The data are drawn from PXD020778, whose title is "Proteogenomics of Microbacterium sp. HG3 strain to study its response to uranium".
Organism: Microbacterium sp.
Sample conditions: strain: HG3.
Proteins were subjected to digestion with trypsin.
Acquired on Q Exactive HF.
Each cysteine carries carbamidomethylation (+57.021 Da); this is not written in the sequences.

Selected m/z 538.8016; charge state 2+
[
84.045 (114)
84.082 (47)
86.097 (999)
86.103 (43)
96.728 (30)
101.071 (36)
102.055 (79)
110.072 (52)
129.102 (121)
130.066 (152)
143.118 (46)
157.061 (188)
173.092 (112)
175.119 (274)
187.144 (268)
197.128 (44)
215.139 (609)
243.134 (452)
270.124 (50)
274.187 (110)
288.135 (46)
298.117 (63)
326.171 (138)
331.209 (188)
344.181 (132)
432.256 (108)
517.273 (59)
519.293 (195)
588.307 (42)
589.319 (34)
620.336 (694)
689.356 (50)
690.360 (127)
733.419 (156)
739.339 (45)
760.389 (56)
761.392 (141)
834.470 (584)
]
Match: LETITSGSIR
ID confidence: very high
Calculated monoisotopic mass: 1075.5873 Da; Precursor error: +1.2 ppm; Explained intensity: 68%; Stretches of unproven order: L1-E2, G7-I9
Ions assigned: imm E-18 = 84.045; imm L/I = 86.097; imm E = 102.055; y1 = 175.119; a2 = 215.139; b2 = 243.134; b3-18 = 326.171; b3 = 344.181; y4 = 432.256; y5 = 519.293; y6 = 620.336; y7 = 733.419; y8 = 834.470
Probably mixed in: EWATAADGVR, 2+, precursor 538.26. Ions: y2 = 274.187; y3 = 331.209; y5 = 517.273; y6 = 588.307; y7 = 689.356